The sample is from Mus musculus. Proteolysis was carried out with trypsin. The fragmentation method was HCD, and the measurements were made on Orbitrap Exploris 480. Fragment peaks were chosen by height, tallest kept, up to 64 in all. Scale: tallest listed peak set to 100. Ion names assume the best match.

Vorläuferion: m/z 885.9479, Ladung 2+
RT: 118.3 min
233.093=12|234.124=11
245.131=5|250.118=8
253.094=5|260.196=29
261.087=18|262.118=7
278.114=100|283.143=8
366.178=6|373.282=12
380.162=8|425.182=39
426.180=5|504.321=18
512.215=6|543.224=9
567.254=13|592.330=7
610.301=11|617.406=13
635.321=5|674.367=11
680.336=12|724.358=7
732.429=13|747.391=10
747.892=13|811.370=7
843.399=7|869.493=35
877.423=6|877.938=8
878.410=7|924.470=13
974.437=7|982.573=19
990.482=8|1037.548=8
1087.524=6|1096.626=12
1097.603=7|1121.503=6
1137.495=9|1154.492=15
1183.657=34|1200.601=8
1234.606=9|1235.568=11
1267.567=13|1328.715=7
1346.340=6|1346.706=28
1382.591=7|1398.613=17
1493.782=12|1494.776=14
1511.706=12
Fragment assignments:
260.196 y2 +LK
373.282 y3 +L
504.321 y4 +M
617.406 y5 +I
732.429 y6 +D
869.493 y7 +H
982.573 y8 +L
1096.626 y9 +N
1183.657 y10 +S
592.330 y10++
1346.706 y11 +Y
1493.782 y12 +F
747.391 y12++
278.114 b2 +YN
425.182 b3 +F
1154.492 b9
1267.567 b10 +I
1398.613 b11 +M
1511.706 b12 +L
1328.715 y11-H2O
261.087 b2-NH3
250.118 a2
877.423 prec-NH3++
234.124 internal NF-CO
245.131 internal IM
253.094 internal HD
262.118 internal NF
366.178 internal LHD
512.215 internal NFYS
747.892 y12++ isotope
1494.776 y12 isotope
Top hit: YNFYSNLHDIMLLK, very strong
Formula: C83H123N19O22S; Monoisotopic mass: 1769.8811 Da; Precursor error: +0.1 ppm; Cleavages seen: 11 of 13; Taxon: Mus musculus; Observed mass: 1769.881 Da; Residues whose order the peaks leave open: Y1-N2, L13-K14